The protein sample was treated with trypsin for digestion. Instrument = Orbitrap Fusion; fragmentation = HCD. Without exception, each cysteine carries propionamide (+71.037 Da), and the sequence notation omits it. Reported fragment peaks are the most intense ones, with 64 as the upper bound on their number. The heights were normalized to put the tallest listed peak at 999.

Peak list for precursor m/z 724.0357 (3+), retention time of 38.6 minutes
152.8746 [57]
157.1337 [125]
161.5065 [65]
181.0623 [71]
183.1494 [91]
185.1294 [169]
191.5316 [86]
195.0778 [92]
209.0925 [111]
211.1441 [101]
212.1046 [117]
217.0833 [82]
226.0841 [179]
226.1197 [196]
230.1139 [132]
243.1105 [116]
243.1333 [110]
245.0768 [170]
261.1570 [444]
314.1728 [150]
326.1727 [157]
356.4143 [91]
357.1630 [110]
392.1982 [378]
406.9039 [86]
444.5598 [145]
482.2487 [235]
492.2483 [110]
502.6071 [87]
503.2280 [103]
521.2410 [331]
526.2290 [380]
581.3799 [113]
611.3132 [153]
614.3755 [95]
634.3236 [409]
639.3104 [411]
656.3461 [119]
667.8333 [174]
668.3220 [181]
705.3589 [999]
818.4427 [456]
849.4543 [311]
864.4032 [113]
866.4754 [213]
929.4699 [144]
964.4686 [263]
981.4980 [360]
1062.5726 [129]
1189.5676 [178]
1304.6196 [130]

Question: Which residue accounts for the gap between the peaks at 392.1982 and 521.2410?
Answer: gap=129.0428; residue=glutamate (E); residue mass=129.0426

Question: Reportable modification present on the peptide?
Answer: No, none.

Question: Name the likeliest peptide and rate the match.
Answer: QEERLPIDENQLALEMNK, probability 0.99

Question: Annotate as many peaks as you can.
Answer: y2+ at 261.16, y3+ at 392.20, y4+ at 521.24, y5+ at 634.32, y6+ at 705.36, y7+ at 818.44, y11+ at 1304.62, b5+ at 656.35, b7+ at 866.48, b8+ at 981.50, y4-H2O+ at 503.23, y8-NH3+ at 929.47, b4-NH3+ at 526.23, b5-NH3+ at 639.31, b7-NH3+ at 849.45, b8-NH3+ at 964.47, b8-H2O++ at 482.25, b11-NH3++ at 668.32, a2+ at 230.11, internal LA-CO at 157.13, internal LP-CO at 183.15, internal LA at 185.13, internal LP at 211.14, internal DE-CO at 217.08, internal NQ at 243.11, internal LE at 243.13, internal DE at 245.08, internal ALE at 314.17, internal PID at 326.17

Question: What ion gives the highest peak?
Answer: The identity of the m/z 705.3589 peak is y6+: the last 6 residues (ALEMNK), charge 1+.

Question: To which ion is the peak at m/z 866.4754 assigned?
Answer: That peak, m/z 866.4754, is b7+: the first 7 residues (QEERLPI), charge 1+.